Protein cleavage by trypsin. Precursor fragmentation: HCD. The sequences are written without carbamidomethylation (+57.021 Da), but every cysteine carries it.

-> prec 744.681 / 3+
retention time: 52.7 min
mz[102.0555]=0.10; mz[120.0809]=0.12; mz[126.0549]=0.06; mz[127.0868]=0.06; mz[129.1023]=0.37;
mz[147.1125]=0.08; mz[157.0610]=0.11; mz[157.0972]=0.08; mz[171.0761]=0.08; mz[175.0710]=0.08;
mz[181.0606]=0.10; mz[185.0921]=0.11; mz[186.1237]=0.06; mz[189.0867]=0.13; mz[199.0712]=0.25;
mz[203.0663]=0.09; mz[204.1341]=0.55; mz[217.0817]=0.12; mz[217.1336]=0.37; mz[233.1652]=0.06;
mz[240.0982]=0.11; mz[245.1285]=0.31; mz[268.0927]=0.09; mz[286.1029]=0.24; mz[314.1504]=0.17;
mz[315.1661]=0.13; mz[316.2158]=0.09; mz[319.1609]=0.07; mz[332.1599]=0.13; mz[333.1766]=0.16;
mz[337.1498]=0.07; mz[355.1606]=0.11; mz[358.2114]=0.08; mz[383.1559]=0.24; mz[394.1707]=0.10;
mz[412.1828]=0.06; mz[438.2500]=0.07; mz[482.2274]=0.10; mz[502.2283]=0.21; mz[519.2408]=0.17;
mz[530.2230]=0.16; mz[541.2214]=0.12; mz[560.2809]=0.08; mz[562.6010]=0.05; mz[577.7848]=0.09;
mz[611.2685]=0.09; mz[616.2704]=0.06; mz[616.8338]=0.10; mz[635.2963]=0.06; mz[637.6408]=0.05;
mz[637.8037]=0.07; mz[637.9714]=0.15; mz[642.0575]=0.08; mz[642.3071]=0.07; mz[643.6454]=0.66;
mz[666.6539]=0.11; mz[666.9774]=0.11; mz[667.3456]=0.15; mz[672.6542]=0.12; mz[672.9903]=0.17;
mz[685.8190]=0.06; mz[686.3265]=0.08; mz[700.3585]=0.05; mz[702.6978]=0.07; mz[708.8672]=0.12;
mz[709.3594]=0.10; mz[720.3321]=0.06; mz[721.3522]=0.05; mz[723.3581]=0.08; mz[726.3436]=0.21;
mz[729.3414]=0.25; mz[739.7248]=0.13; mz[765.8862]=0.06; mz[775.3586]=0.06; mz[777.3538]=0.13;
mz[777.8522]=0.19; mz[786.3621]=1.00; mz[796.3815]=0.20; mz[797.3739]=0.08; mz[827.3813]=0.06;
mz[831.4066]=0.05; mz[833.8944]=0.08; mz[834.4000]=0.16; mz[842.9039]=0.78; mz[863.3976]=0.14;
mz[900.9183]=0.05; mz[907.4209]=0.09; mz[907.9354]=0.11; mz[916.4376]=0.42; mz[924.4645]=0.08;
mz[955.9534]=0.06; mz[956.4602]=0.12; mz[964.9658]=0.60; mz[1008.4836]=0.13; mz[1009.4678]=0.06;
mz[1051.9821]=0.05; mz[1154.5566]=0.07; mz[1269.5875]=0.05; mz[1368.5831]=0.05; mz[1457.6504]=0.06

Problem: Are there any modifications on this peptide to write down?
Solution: No, there is none to report.

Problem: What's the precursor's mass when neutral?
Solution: Take the m/z, subtract 1.00728, multiply what remains by 3, and you get 2231.021 Da.

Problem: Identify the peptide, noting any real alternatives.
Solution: ESSPFINSTDTEKGKEYDGK (99%)

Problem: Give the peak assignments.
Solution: 102.0555 (a1), 120.0809 (immonium F), 129.1023 (y1-H2O), 147.1125 (y1), 157.0610 (int(SS-H2O)), 157.0972 (int(SP-CO)), 175.0710 (int(SS)), 185.0921 (int(SP)), 186.1237 (y2-H2O), 189.0867 (a2), 199.0712 (b2-H2O), 204.1341 (y2), 217.0817 (b2), 217.1336 (int(PF-CO)), 245.1285 (int(PF)), 286.1029 (b3-H2O), 314.1504 (int(SPF-H2O)), 315.1661 (int(INS)), 319.1609 (y3), 332.1599 (int(SPF)), 358.2114 (int(PFI)), 383.1559 (b4-H2O), 482.2274 (y4), 530.2230 (b5-H2O), 577.7848 (y10 2+), 611.2685 (y5), 635.2963 (y11 2+), 643.6454 (y17 3+), 672.6542 (y18 3+), 672.9903 (y18 3+ iso1), 685.8190 (y12 2+), 686.3265 (y12 2+ iso1), 720.3321 (y13-H2O 2+), 721.3522 (y6-H2O), 729.3414 (y13 2+), 775.3586 (b7), 777.3538 (y14-H2O 2+), 777.8522 (y14-NH3 2+), 786.3621 (y14 2+), 796.3815 (y7), 833.8944 (y15-H2O 2+), 834.4000 (y15-NH3 2+), 842.9039 (y15 2+), 907.4209 (y16-H2O 2+), 907.9354 (y16-NH3 2+), 916.4376 (y16 2+), 924.4645 (y8), 955.9534 (y17-H2O 2+), 956.4602 (y17-NH3 2+), 964.9658 (y17 2+), 1008.4836 (y18 2+), 1051.9821 (y19 2+), 1154.5566 (y10), 1269.5875 (y11), 1457.6504 (y13)